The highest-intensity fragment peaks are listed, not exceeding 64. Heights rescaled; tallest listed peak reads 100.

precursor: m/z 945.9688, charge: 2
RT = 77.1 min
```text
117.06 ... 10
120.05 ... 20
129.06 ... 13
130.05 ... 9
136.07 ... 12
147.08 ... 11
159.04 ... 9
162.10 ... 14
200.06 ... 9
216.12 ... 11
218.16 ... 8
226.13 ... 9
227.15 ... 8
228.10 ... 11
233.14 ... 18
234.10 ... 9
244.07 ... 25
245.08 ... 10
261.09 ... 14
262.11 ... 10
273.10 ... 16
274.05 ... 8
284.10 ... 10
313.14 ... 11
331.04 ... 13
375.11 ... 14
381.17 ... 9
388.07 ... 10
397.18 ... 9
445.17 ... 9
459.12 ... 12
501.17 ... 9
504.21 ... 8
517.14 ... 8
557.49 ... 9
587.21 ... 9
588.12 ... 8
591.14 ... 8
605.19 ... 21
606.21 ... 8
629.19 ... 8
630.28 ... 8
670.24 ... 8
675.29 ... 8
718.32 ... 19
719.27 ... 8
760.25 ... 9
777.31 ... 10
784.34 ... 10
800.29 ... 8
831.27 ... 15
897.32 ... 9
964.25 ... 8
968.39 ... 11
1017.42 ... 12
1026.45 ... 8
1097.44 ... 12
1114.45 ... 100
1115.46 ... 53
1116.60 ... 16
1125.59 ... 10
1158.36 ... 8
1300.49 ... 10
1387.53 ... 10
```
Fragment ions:
m/z 120.05: immonium F
m/z 129.06: y1-18
m/z 147.08: y1
m/z 200.06: y2-18
m/z 218.16: y2
m/z 233.14: a2
m/z 261.09: b2
m/z 313.14: y3-18
m/z 331.04: y3
m/z 375.11: b3
m/z 445.17: y4
m/z 504.21: b4
m/z 587.21: y5-18
m/z 591.14: b5
m/z 605.19: y5
m/z 606.21: y5 isotope
m/z 630.28: b6-18
m/z 718.32: y6
m/z 719.27: y6 isotope
m/z 760.25: b7-17
m/z 777.31: b7
m/z 831.27: y7
m/z 1017.42: y9
m/z 1097.44: y10-17
m/z 1114.45: y10
m/z 1115.46: y10 isotope
m/z 1300.49: y12
m/z 1387.53: y13
Matches:
* LFNESGEPGEIIC(cam)NLAK (0.99)
Mods: carbamidomethylation on C13; Monoisotopic mass: 1889.9193 Da; Cleavages seen: 13 of 16; Organism: Exaiptasia diaphana; Precursor neutral mass: 1889.923 Da; Order not shown by the fragments: L1-F2, G6-E7, G9-E10

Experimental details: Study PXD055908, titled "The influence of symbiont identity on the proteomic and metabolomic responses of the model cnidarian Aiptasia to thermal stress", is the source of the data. Origin (species): Exaiptasia diaphana. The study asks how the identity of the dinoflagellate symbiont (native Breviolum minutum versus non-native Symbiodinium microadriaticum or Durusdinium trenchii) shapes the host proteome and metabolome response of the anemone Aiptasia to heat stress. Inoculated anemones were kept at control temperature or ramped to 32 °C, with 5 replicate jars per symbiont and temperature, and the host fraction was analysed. Sample details: material: host tissue fraction (symbionts removed). Proteins were digested with trypsin. Instrument: Orbitrap Fusion Lumos; fragmentation: HCD. Fragment tolerance: 0.5 m/z.